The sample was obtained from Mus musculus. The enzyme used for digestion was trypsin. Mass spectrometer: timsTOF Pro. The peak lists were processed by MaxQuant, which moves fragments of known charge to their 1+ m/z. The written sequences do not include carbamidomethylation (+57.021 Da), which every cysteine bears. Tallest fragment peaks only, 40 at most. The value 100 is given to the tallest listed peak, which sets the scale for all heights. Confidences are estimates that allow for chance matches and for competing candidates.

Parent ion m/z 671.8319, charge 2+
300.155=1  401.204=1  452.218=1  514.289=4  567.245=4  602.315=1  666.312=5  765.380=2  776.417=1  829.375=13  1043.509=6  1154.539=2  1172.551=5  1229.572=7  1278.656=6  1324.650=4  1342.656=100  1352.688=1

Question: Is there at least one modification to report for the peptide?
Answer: Yes, it has hydroxyisobutyrylation on K4 and oxidation on M8.

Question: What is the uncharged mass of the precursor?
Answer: It is 1341.649 Da, since (m/z − 1.00728) × 2 gives that value.

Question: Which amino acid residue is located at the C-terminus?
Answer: Residue: lysine (K).

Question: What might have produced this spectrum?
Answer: IGEK(+86.04)YVDM(+15.99)SAK
Match confidence: 90%

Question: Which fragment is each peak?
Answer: 452.218 (y4) | 567.245 (y5 +D) | 666.312 (y6 +V) | 829.375 (y7 +Y) | 1043.509 (y8 +K(+86.04)) | 1172.551 (y9 +E) | 1229.572 (y10 +G) | 300.155 (b3 +IGE) | 514.289 (b4 +K(+86.04)) | 776.417 (b6 +YV) | 602.315 (y6-CH4SO) | 765.380 (y7-CH4SO) | 1154.539 (y9-H2O) | 1342.656 (p) | 401.204 (internal GEK(+86.04))